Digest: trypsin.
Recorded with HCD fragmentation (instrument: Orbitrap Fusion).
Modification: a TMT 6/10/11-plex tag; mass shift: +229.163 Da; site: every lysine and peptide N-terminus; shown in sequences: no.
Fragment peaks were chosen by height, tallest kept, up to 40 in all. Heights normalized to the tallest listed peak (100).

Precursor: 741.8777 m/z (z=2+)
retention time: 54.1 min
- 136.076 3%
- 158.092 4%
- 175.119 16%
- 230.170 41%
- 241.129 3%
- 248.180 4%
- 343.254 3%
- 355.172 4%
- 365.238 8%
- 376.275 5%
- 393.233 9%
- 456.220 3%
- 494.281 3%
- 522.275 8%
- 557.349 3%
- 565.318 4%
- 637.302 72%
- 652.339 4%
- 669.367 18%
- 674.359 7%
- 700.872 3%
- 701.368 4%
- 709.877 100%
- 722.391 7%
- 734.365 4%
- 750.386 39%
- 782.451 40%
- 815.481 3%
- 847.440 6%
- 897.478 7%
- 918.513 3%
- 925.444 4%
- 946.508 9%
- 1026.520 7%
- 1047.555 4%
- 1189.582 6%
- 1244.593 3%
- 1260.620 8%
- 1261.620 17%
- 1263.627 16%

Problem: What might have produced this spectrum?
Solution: {"YEDIPVTNM[Oxidation]R": 0.99}

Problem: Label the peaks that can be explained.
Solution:
ion	m/z
y1	175.119
b1	393.233
b2	522.275
b3	637.302
b4	750.386
b5	847.440
b6	946.508
b7	1047.555
y1-NH3	158.092
y6-CH4SO	669.367
y7-CH4SO	782.451
y8-CH4SO	897.478
y9-CH4SO	1026.520
a1	365.238
a2	494.281
a4	722.391
a6	918.513
precursor-CH4SO++	709.877
Y immonium	136.076
tag ion	230.170

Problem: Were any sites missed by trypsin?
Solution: There are none.

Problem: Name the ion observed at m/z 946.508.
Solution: The ion b6 accounts for m/z 946.508: the first 6 residues (YEDIPV), charge 1+.

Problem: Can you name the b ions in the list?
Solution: b1, b2, b3, b4, b5, b6 and b7.